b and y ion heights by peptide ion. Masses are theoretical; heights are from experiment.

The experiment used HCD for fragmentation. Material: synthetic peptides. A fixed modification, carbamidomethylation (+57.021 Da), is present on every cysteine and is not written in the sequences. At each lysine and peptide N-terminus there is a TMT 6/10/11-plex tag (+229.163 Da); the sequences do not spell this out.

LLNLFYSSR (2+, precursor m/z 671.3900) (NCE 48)
175.119 [82%] (y1)
262.151 [19%] (y2)
343.254 [88%] (b1)
349.183 [14%] (y3)
456.338 [42%] (b2)
512.246 [8%] (y4)
570.381 [100%] (b3)
659.315 [6%] (y5)
683.465 [32%] (b4)
772.399 [4%] (y6)
830.534 [7%] (b5)
886.442 [4%] (y7)
999.526 [5%] (y8)

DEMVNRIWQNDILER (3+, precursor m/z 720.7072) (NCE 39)
175.119 [94%] (y1)
304.162 [9%] (y2)
345.197 [22%] (b1)
417.246 [10%] (y3)
474.240 [24%] (b2)
487.750 [21%] (b6 2+)
530.330 [55%] (y4)
544.292 [5%] (b7 2+)
605.280 [32%] (b3)
637.332 [8%] (b8 2+)
645.357 [7%] (y5)
671.865 [2%] (y10 2+)
701.361 [10%] (b9 2+)
704.349 [22%] (b4)
728.886 [3%] (y11 2+)
758.382 [6%] (b10 2+)
759.400 [15%] (y6)
778.421 [5%] (y12 2+)
815.896 [100%] (b11 2+)
818.392 [8%] (b5)
843.941 [6%] (y13 2+)
872.438 [15%] (b12 2+)
887.458 [12%] (y7)
908.462 [17%] (y14 2+)
928.980 [7%] (b13 2+)
993.501 [11%] (b14 2+)
1073.537 [17%] (y8)
1186.621 [7%] (y9)

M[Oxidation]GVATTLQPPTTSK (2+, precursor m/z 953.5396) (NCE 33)
376.276 [9%] (y1)
377.206 [5%] (b1)
434.227 [2%] (b2)
463.308 [8%] (y2)
533.295 [6%] (b3)
564.355 [7%] (y3)
604.333 [6%] (b4)
665.403 [3%] (y4)
705.380 [6%] (b5)
762.456 [11%] (y5)
806.428 [4%] (b6)
859.509 [100%] (y6)
919.512 [6%] (b7)
987.567 [6%] (y7)
1047.571 [14%] (b8)
1100.651 [4%] (y8)
1201.699 [3%] (y9)
1302.747 [2%] (y10)
1373.784 [3%] (y11)

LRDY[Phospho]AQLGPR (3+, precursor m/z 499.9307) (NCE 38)
175.119 [35%] (y1)
221.642 [2%] (y4 2+)
250.181 [13%] (b2 2+)
272.172 [14%] (y2)
307.695 [36%] (b3 2+)
329.193 [55%] (y3)
343.254 [10%] (b1)
429.210 [12%] (b4 2+)
442.277 [47%] (y4)
464.728 [15%] (b5 2+)
499.355 [3%] (b2)
528.758 [100%] (b6 2+)
570.336 [15%] (y5)
578.269 [6%] (y9 2+)
585.299 [17%] (b7 2+)
613.810 [39%] (b8 2+)
641.373 [15%] (y6)
884.403 [10%] (y7)
928.449 [5%] (b5)
999.430 [8%] (y8)
1056.508 [9%] (b6)

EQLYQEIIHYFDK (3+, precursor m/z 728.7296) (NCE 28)
376.276 [29%] (y1)
469.750 [64%] (y5 2+)
491.303 [21%] (y2)
526.292 [14%] (y6 2+)
582.834 [14%] (y7 2+)
600.355 [14%] (b3)
638.371 [79%] (y3)
692.377 [100%] (b9 2+)
763.419 [21%] (b4)
773.909 [57%] (b10 2+)
801.434 [100%] (y4)
847.443 [14%] (b11 2+)
891.477 [14%] (b5)
904.956 [21%] (b12 2+)
938.493 [57%] (y5)
1020.520 [43%] (b6)
1051.577 [14%] (y6)
1133.604 [43%] (b7)
1246.688 [50%] (b8)

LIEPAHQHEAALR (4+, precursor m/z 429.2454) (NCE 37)
175.119 [26%] (y1)
288.203 [8%] (y2)
321.170 [1%] (y8 3+)
343.254 [100%] (b1)
348.693 [3%] (y6 2+)
359.240 [18%] (y3)
377.200 [2%] (y10 3+)
412.722 [1%] (y7 2+)
430.277 [36%] (y4)
445.768 [6%] (b6 2+)
456.338 [79%] (b2)
481.252 [19%] (y8 2+)
509.798 [6%] (b7 2+)
516.770 [9%] (y9 2+)
559.320 [25%] (y5)
565.297 [9%] (y10 2+)
578.327 [2%] (b8 2+)
585.381 [43%] (b3)
678.367 [1%] (b10 2+)
682.434 [2%] (b4)
696.379 [43%] (y6)
753.471 [11%] (b5)
824.437 [28%] (y7)
890.530 [3%] (b6)
961.496 [4%] (y8)
1018.588 [2%] (b7)
1032.533 [2%] (y9)

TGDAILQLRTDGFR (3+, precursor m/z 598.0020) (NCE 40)
175.119 [47%] (y1)
322.187 [3%] (y2)
331.218 [7%] (b1)
379.209 [100%] (y3)
388.239 [3%] (b2)
432.738 [2%] (y7 2+)
494.236 [17%] (y4)
503.266 [60%] (b3)
553.309 [3%] (y9 2+)
574.303 [65%] (b4)
595.283 [13%] (y5)
599.361 [7%] (b9 2+)
609.851 [2%] (y10 2+)
645.370 [21%] (y11 2+)
649.885 [2%] (b10 2+)
687.387 [49%] (b5)
702.883 [1%] (y12 2+)
707.399 [26%] (b11 2+)
731.394 [4%] (y13 2+)
735.909 [6%] (b12 2+)
800.472 [16%] (b6)
809.444 [5%] (b13 2+)
928.530 [8%] (b7)
1041.614 [4%] (b8)

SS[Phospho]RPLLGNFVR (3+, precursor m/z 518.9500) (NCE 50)
175.119 [100%] (y1)
274.187 [10%] (y2)
317.202 [16%] (b1)
421.256 [12%] (y3)
535.299 [6%] (y4)
592.320 [36%] (y5)
705.404 [22%] (y6)
818.488 [11%] (y7)
915.541 [23%] (y8)

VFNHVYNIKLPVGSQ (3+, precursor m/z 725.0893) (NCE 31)
147.076 [10%] (y1)
234.108 [5%] (y2)
291.130 [5%] (y3)
329.239 [3%] (b1)
364.208 [100%] (b4 2+)
390.198 [2%] (y4)
413.742 [47%] (b5 2+)
476.307 [2%] (b2)
487.251 [41%] (y5)
495.274 [15%] (b6 2+)
552.295 [26%] (b7 2+)
590.350 [25%] (b3)
600.335 [13%] (y6)
608.837 [9%] (b8 2+)
727.409 [19%] (b4)
787.466 [35%] (b9 2+)
826.477 [5%] (b5)
844.008 [36%] (b10 2+)
942.069 [3%] (b12 2+)
957.593 [10%] (y7)
970.580 [2%] (b13 2+)
989.541 [1%] (b6)
1014.096 [2%] (b14 2+)
1070.677 [3%] (y8)
1184.720 [6%] (y9)
1347.783 [8%] (y10)

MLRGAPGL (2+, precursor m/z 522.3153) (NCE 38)
132.102 [5%] (y1)
189.123 [5%] (y2)
286.176 [100%] (y3)
344.212 [13%] (b4 2+)
357.213 [3%] (y4)
361.211 [13%] (b1)
379.731 [20%] (b5 2+)
428.257 [7%] (b6 2+)
456.768 [12%] (b7 2+)
474.295 [10%] (b2)
570.336 [4%] (y6)
630.396 [2%] (b3)
683.420 [6%] (y7)
687.417 [1%] (b4)
758.454 [4%] (b5)
912.529 [1%] (b7)

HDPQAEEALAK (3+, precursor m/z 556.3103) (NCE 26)
280.702 [4%] (y3 2+)
354.187 [30%] (b4 2+)
367.229 [2%] (b1)
376.276 [36%] (y1)
389.706 [29%] (b5 2+)
447.313 [90%] (y2)
454.227 [45%] (b6 2+)
482.256 [17%] (b2)
518.748 [90%] (b7 2+)
554.267 [100%] (b8 2+)
560.397 [48%] (y3)
579.309 [2%] (b3)
593.337 [2%] (y9 2+)
610.809 [8%] (b9 2+)
631.434 [28%] (y4)
646.328 [2%] (b10 2+)
707.367 [13%] (b4)
760.477 [15%] (y5)
778.405 [11%] (b5)
889.519 [6%] (y6)
907.447 [5%] (b6)
960.556 [4%] (y7)
1036.490 [4%] (b7)
1107.527 [7%] (b8)

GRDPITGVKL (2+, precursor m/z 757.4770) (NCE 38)
287.192 [9%] (b1)
443.293 [27%] (b2)
463.766 [1%] (b7 2+)
489.360 [34%] (y2)
558.320 [100%] (b3)
588.428 [6%] (y3)
614.385 [3%] (y9 2+)
645.450 [17%] (y4)
691.930 [24%] (b9 2+)
746.497 [18%] (y5)
768.457 [4%] (b5)
859.581 [3%] (y6)
926.526 [4%] (b7)
956.634 [67%] (y7)
1025.594 [5%] (b8)
1071.661 [9%] (y8)